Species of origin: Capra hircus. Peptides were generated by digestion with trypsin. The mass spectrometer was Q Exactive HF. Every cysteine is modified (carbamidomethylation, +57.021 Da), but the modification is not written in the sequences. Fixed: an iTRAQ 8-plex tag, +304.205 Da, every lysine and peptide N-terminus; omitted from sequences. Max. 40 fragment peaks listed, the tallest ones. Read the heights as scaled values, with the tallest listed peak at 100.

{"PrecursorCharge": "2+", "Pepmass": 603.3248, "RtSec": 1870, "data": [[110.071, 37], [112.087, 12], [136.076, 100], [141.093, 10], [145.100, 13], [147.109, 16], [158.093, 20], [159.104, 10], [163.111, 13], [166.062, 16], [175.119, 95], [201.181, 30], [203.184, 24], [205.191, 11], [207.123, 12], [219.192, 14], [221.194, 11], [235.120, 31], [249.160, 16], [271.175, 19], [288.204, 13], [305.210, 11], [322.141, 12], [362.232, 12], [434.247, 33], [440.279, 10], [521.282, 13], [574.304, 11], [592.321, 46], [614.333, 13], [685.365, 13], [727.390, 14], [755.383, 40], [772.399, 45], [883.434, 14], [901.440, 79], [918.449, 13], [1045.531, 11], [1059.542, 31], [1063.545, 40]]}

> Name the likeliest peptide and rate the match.
ESAYYLR, 99%

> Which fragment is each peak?
175.12 y(1)
288.20 y(2)
614.33 y(4)
685.37 y(5)
772.40 y(6)
434.25 b(1)
521.28 b(2)
592.32 b(3)
755.38 b(4)
918.45 b(5)
158.09 y(1)-NH3
271.18 y(2)-NH3
574.30 b(3)-H2O
727.39 a(4)
322.14 int SAY
112.09 immonium R-NH3
136.08 immonium Y
305.21 tag ion

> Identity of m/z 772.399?
m/z 772.399 is identified as y(6), representing the last 6 residues (SAYYLR), charge 1+.

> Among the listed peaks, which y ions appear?
y1, y2, y4, y5 and y6.